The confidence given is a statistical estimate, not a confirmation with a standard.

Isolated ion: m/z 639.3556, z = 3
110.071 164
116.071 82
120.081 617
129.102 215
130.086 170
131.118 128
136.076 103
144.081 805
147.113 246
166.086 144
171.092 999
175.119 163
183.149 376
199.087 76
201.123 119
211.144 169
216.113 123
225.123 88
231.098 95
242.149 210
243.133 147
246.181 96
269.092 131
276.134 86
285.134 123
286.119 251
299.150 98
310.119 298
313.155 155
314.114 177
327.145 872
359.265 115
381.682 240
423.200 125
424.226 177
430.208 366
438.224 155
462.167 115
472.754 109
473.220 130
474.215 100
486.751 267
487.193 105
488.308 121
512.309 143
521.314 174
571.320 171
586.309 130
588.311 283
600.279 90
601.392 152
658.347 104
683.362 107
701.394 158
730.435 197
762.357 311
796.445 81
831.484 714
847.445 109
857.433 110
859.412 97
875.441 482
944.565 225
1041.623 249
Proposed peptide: KFHFSDLPLTELELVK
Assignment confidence: firm, 99%
Chemical formula: C91H142N20O25
Calculated mass: 1915.0455 Da
Precursor mass error: -0.3 ppm
Explained intensity: 40%
Bonds covered: 10 of 15
Species: Bos taurus
Neutral mass: 1915.045 Da
Peptide ends: one end was not made by the enzyme
Order taken from the database: K1-D6
Explained peaks: 147.113 = y1, 246.181 = y2, 359.265 = y3, 488.308 = y4, 601.392 = y5, 730.435 = y6, 831.484 = y7, 944.565 = y8, 1041.623 = y9, 521.314 = y9^2, 762.357 = b6, 381.682 = b6^2, 875.441 = b7, 438.224 = b7^2, 486.751 = b8^2, 129.102 = y1-18, 130.086 = y1-17, 512.309 = y9-18^2, 857.433 = b7-18, 847.445 = a7, 487.193 = HFSD internal, 683.362 = PLTELE internal, 110.071 = immonium H, 120.081 = immonium F

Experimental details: Sample: Bos taurus. Conditions of this sample: material: rod outer segment membranes. Digestion of the proteins employed trypsin. Spectra were acquired by HCD fragmentation; the instrument was Orbitrap Exploris 480.